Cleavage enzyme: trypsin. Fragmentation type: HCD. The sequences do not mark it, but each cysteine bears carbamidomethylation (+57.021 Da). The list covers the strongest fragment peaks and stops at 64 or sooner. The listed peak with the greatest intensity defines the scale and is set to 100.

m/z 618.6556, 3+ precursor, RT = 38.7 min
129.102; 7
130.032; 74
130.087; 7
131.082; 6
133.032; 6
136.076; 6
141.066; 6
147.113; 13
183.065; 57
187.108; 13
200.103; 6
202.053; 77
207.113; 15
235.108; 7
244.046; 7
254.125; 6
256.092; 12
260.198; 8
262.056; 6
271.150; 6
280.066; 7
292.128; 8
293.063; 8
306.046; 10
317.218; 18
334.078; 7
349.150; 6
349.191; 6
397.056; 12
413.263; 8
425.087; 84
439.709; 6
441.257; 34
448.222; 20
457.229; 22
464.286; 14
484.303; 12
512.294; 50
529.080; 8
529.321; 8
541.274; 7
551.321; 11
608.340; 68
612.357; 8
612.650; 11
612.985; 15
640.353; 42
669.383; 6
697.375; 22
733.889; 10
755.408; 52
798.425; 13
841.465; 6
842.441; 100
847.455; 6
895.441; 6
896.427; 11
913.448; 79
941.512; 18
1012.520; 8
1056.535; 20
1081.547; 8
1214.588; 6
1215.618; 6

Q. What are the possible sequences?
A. NRGLAQGTDVSFGSFGLK
Probability correct: 99%

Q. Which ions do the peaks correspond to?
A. y1-H2O (129.102); y1-NH3 (130.087); y1 (147.113); internal-VS (187.108); internal-AQ (200.103); internal-SF-CO (207.113); internal-SF (235.108); b2-NH3 (254.125); y2 (260.198); b2 (271.150); internal-SFG (292.128); y3 (317.218); internal-GSFG (349.150); b7^2 (349.191); a4 (413.263); b4 (441.257); b9-H2O^2 (448.222); b9^2 (457.229); y4 (464.286); a5 (484.303); b5 (512.294); b11-H2O^2 (541.274); y5 (551.321); y6 (608.340); a6 (612.357); parent-H2O^3 (612.650); parent-NH3^3 (612.985); b6 (640.353); a7 (669.383); b7 (697.375); y7 (755.408); b8 (798.425); y8 (842.441); b9-H2O (895.441); b9-NH3 (896.427); b9 (913.448); y9 (941.512); b10 (1012.520); y10 (1056.535); b11-H2O (1081.547)